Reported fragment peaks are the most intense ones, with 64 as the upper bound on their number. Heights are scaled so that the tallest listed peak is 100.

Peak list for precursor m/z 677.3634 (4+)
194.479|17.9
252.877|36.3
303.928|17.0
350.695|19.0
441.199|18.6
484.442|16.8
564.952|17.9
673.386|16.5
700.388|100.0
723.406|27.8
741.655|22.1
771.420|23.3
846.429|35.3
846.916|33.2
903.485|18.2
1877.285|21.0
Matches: {"QGFAMVLAEILHHFDIIAPEDVIK": "60%"}
Identified fragments:
194.479|17.9 <?>
252.877|36.3 <?>
303.928|17.0 <?>
350.695|19.0 <y6^2>
441.199|18.6 <PEDV internal>
484.442|16.8 <?>
564.952|17.9 <?>
673.386|16.5 <?>
700.388|100.0 <y6>
723.406|27.8 <?>
741.655|22.1 <?>
771.420|23.3 <y7>
846.429|35.3 <b15-H2O^2>
846.916|33.2 <b15-NH3^2>
903.485|18.2 <?>
1877.285|21.0 <?>

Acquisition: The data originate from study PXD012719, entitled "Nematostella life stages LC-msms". Derived from Nematostella vectensis. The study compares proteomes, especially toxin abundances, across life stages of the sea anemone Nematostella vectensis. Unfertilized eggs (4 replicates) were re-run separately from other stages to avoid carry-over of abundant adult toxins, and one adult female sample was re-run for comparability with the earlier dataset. The sample was digested using trypsin. Analysis was carried out on Q Exactive. The peak lists were processed by MaxQuant, which moves fragments of known charge to their 1+ m/z.